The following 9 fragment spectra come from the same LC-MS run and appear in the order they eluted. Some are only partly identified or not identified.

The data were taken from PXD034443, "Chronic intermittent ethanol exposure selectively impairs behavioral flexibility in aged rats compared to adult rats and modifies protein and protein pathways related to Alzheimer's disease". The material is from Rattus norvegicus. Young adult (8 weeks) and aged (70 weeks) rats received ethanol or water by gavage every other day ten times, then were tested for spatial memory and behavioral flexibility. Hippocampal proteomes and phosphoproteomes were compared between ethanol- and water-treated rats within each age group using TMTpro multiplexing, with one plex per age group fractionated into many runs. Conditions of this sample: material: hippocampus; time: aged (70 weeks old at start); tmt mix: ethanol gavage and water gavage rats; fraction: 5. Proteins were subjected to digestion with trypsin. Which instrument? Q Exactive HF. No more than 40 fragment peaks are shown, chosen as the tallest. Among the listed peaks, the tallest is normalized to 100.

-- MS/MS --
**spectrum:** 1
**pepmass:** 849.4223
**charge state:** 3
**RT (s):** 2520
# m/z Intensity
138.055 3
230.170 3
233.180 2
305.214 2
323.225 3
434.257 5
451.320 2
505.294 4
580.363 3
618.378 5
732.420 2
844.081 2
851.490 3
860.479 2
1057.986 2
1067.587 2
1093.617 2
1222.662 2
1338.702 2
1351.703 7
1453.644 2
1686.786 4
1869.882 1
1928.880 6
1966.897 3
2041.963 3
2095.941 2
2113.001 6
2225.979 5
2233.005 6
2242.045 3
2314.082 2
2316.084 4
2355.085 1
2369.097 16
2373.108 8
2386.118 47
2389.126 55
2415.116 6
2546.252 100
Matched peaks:
  451.320 y1 +K(tmtpro)
  580.363 y2 +E
  851.490 y4 +RD
  1093.617 y6 +LE
  1222.662 y7 +E
  1351.703 y8 +E
  1686.786 y11 +GM(diox)D
  1928.880 y13 +NQ
  2041.963 y14 +I
  2113.001 y15 +A
  434.257 b1 +(tmtpro)-E
  505.294 b2 +A
  618.378 b3 +I
  732.420 b4 +N
  860.479 b5 +Q
  1453.644 b10
  1966.897 b14
  2095.941 b15 +E
  2546.252 prec
  305.214 intact tag
Proposed peptide: (tmtpro)-EAINQGM(diox)DEELERDEK(tmtpro) (85%); other (15%)

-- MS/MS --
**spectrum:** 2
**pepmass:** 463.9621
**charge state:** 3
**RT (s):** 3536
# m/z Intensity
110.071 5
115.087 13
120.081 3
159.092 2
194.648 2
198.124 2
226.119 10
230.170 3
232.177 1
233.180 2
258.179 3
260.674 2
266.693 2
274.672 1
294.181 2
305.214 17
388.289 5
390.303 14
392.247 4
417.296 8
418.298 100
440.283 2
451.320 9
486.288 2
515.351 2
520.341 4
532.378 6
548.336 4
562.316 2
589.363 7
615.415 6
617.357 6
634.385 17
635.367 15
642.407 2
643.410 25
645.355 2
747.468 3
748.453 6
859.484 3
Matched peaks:
  451.320 y1 +K(tmtpro)
  520.341 y2 +S(-h2o)
  260.674 y2²⁺
  634.385 y3 +N
  747.468 y4 +L
  418.298 b1 +(tmtpro)-L
  515.351 b2 +P
  643.410 b3 +Q
  617.357 y3-NH3
  390.303 a1
  615.415 a3
  198.124 int(PQ-CO)
  226.119 int(PQ)
  305.214 intact tag
Proposed peptide: (tmtpro)-LPQLNS(-h2o)K(tmtpro) (90%)

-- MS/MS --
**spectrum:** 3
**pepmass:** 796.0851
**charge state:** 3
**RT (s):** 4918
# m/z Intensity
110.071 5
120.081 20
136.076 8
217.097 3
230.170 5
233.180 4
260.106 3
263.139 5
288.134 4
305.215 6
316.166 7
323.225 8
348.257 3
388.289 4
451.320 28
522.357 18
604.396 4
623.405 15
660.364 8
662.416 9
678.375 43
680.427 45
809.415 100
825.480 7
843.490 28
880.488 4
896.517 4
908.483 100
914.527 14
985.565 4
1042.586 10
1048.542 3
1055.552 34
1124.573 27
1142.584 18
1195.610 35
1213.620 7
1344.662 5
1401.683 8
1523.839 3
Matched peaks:
  451.320 y1 +K(tmtpro)
  522.357 y2 +A
  623.405 y3 +T
  680.427 y4 +G
  843.490 y5 +Y
  914.527 y6 +A
  985.565 y7 +A
  1042.586 y8 +G
  678.375 b5
  809.415 b6 +M
  908.483 b7 +V
  1055.552 b8 +F
  1142.584 b9 +S
  1213.620 b10 +A
  1344.662 b11 +M
  1401.683 b12 +G
  662.416 y4-H2O
  825.480 y5-H2O
  896.517 y6-H2O
  660.364 b5-H2O
  1124.573 b9-H2O
  1195.610 b10-H2O
  880.488 a7
  260.106 int(AMG)
  120.081 Imm-F
  136.076 Imm-Y
  305.215 intact tag
Proposed peptide: (tmtpro)-GASSAMVFSAMGAAYGTAK(tmtpro) (99%)

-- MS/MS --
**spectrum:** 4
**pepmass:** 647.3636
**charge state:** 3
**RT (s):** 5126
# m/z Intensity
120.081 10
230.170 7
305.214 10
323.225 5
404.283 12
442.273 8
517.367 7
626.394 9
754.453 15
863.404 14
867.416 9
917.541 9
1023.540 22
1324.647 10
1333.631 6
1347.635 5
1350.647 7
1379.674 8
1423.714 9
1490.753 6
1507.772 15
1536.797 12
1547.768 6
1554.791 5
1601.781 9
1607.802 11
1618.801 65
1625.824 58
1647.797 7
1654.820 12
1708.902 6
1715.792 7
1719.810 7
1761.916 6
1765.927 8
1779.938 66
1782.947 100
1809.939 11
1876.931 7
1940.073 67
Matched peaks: no ion series assigned
Proposed peptide: unknown

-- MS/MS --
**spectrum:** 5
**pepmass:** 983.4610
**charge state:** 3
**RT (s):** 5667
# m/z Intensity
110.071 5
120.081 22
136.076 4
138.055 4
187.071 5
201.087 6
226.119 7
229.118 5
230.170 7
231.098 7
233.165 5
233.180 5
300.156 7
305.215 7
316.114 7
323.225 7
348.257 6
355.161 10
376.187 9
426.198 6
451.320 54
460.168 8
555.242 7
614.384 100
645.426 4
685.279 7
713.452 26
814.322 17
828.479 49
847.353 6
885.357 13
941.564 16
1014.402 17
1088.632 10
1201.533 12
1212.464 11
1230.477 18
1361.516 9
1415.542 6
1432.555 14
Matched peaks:
  451.320 y1 +K(tmtpro)
  614.384 y2 +Y
  713.452 y3 +V
  828.479 y4 +D
  941.564 y5 +L
  1088.632 y6 +F
  231.098 b2 +TE
  460.168 b4 +ND
  685.279 b6 +PQ
  814.322 b7 +E
  885.357 b8 +A
  1014.402 b9 +E
  1230.477 b11 +SE
  1361.516 b12 +M
  1432.555 b13 +A
  1212.464 b11-H2O
  187.071 int(DA)
  201.087 int(EA)
  226.119 int(PQ)
  229.118 int(LD)
  300.156 int(ALD)
  316.114 int(DAE)
  355.161 int(PQE)
  376.187 int(FLD)
  426.198 int(PQEA)
  555.242 int(PQEAE)
  120.081 Imm-F
  136.076 Imm-Y
  305.215 intact tag
Proposed peptide: TENDPQEAESEMALDAEFLDVYK(tmtpro) (99%)

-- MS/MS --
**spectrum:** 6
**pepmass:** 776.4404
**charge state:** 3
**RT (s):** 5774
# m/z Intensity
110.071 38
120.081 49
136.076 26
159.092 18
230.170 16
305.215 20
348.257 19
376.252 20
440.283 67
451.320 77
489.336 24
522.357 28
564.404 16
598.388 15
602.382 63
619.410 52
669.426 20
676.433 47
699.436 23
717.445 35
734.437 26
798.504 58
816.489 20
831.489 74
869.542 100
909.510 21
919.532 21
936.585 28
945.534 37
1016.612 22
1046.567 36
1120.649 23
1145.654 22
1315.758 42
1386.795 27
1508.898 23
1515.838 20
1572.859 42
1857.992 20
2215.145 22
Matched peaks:
  451.320 y1 +K(tmtpro)
  522.357 y2 +A
  619.410 y3 +P
  676.433 y4 +G
  919.532 y6 +GW
  602.382 b3 +(tmtpro)-SPL
  699.436 b4 +P
  798.504 b5 +V
  869.542 b6 +A
  1016.612 b7 +F
  1145.654 b8 +E
  1857.992 b15-H2O
  120.081 Imm-F
  136.076 Imm-Y
  159.092 Imm-W
  305.215 intact tag
Proposed peptide: (tmtpro)-SPLPVAFEYVGWGPAK(tmtpro) as its M+1 isotope (99%)

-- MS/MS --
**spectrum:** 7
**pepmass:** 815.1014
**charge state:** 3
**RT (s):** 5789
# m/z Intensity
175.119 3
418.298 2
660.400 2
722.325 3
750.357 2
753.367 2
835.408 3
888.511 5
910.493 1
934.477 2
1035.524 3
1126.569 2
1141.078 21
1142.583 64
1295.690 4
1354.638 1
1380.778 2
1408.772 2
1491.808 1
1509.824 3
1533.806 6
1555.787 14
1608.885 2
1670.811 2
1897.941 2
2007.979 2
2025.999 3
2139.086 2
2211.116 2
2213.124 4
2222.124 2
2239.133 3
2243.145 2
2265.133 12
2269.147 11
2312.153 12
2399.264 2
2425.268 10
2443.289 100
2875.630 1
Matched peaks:
  175.119 y1 +R
  722.325 y6
  835.408 y7 +L
  934.477 y8 +V
  1035.524 y9 +T
  1533.806 y14
  1670.811 y15 +D(na)
  1897.941 y17 +NL
  2025.999 y18 +Q
  418.298 b1 +(tmtpro)-L
  660.400 b3 +QN
  910.493 b5 +LD(na)
  1295.690 b9
  1408.772 b10 +L
  1509.824 b11 +T
  1608.885 b12 +V
  2007.979 y18-H2O
  1491.808 b11-H2O
  1380.778 a10
  2443.289 prec
Proposed peptide: (tmtpro)-LQNLDALSNLTVLSMQSNR and a sodium ion in place of a proton (+21.982 Da), position not fixed by the fragments (90%)

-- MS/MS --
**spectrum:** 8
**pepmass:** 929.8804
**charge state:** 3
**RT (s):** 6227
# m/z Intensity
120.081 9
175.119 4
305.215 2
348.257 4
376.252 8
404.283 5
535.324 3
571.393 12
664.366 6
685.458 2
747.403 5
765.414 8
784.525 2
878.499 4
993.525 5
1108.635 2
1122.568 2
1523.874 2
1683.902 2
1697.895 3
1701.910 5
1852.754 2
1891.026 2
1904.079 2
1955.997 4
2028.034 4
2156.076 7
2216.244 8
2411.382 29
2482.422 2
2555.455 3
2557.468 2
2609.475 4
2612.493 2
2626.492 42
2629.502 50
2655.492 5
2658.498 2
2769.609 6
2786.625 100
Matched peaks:
  175.119 y1 +R
  571.393 y5
  1891.026 y18
  2216.244 y21 +IVI
  1108.635 y21²⁺
  376.252 b1 +(tmtpro)-A
  685.458 b4 +PVI
  784.525 b5 +V
  2482.422 b22-H2O
  348.257 a1
  305.215 intact tag
Proposed peptide: (tmtpro)-APVIVIPQSSLSTNAVVVDLGLIR and a sodium ion in place of a proton (+21.982 Da), position not fixed by the fragments (40%); other (60%)

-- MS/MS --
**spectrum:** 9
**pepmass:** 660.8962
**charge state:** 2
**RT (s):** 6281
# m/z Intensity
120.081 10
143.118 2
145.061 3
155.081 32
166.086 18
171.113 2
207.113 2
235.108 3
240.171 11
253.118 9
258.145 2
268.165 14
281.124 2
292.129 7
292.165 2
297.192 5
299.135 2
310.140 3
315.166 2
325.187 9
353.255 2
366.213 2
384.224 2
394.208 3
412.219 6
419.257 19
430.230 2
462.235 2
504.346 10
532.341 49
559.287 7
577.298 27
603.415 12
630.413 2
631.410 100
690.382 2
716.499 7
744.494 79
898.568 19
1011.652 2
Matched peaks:
  166.086 y1 +F
  253.118 y2 +S
  310.140 y3 +G
  577.298 y6 +PGI
  690.382 y7 +L
  419.257 b1 +(tmtpro)-N
  532.341 b2 +L
  631.410 b3 +V
  744.494 b4 +L
  898.568 b6 +PG
  1011.652 b7 +I
  235.108 y2-H2O
  292.129 y3-H2O
  462.235 y5-H2O
  559.287 y6-H2O
  504.346 a2
  603.415 a3
  716.499 a4
  143.118 int(GI-CO)
  145.061 int(GS)
  155.081 int(PG)
  171.113 int(GI)
  258.145 int(IGS)
  268.165 int(LPG)
  315.166 int(GIGS)
  325.187 int(PGIG)
  412.219 int(PGIGS)
  120.081 Imm-F
Proposed peptide: (tmtpro)-NLVLPGIGSF (99%)